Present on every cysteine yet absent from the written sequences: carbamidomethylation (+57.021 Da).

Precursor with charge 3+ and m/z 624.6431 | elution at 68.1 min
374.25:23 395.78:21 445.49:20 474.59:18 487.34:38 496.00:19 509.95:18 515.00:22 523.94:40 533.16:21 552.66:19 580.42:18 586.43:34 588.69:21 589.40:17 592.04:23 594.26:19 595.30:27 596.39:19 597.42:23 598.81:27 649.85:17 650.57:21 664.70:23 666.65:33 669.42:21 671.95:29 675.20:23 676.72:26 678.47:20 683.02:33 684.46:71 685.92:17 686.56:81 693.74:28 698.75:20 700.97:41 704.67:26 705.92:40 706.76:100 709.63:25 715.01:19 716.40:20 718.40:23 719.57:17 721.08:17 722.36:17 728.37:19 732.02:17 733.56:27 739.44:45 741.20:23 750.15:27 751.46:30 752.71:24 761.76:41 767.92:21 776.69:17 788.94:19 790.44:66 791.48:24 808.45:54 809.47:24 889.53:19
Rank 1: TKDAESTMTVGTYLAQR
Conf.: 99%
Alternatives: none in contention
Molecular formula: C78H130N22O29S
Precursor error: -1.1 ppm
Share of listed intensity explained: 13%
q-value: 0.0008
From protein: Probable pyruvate decarboxylase Pdc101 (pdc101, Q92345)
Species: Schizosaccharomyces pombe
Peptide ends: one end was not made by the enzyme
What each peak is:
374.25  y3
487.34  y4
650.57  y5
664.70  y12^2
750.15  b14^2
751.46  y6
808.45  y7
809.47  y7 M+1

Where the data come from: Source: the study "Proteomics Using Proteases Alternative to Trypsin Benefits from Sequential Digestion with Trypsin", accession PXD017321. Species sampled: Schizosaccharomyces pombe OY26. Conditions of this sample: strain: oy26; material: whole cell lysate; extract: in-gel digest with AspN. The protease here was Asp-N. Instrument: LTQ Orbitrap Elite (fragmentation by CID). Fragment masses are of low resolution, good to about 0.5 m/z.